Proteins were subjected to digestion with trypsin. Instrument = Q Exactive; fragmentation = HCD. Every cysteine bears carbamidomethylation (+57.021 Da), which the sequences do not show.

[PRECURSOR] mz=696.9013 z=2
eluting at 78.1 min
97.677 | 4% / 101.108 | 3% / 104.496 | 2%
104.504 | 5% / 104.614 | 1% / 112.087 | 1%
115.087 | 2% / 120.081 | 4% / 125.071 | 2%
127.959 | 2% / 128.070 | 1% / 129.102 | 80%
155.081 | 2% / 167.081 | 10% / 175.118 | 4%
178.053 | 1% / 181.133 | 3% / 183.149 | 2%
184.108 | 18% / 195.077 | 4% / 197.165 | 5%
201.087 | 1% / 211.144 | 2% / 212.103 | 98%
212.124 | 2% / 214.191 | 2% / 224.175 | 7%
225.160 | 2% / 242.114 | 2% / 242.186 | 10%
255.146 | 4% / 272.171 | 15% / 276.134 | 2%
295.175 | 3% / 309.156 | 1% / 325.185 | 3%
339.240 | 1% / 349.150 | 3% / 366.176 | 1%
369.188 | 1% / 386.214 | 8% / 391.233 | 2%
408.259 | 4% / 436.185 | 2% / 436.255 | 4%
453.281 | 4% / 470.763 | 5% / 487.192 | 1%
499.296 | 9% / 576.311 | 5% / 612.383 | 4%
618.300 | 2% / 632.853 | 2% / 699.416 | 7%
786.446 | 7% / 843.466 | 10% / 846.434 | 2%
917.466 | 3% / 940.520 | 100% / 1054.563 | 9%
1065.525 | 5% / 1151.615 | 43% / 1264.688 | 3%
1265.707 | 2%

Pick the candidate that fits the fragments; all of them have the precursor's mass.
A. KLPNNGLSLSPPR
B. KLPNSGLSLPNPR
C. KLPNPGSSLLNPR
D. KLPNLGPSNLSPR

C
Ion types: b and y; matched: 12 for A, 13 for B, 18 for C and 12 for D.

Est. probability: 0.99
Marked peaks:
y9	940.520
int. PN	212.103
y11	1151.615
int. PN-CO	184.108
y2	272.171
b2	242.186
y8	843.466
y10	1054.563
y4	499.296
y3	386.214
y6	699.416
b2-H2O	224.175
y7	786.446
y11++	576.311
y9++	470.763
b4-NH3	436.255
y1	175.118
y2-NH3	255.146
y5	612.383
b4	453.281
a1	101.108
b6-H2O++	295.175
int. LPN	325.185
y12	1264.688
int. LP-CO	183.149
b2-NH3	225.160
int. PGS	242.114
y12++	632.853
int. LP	211.144
a2	214.191
int. PG	155.081
y3-NH3	369.188
int. PNPG	366.176
int. PNP	309.156
b3	339.240
immonium R-NH3	112.087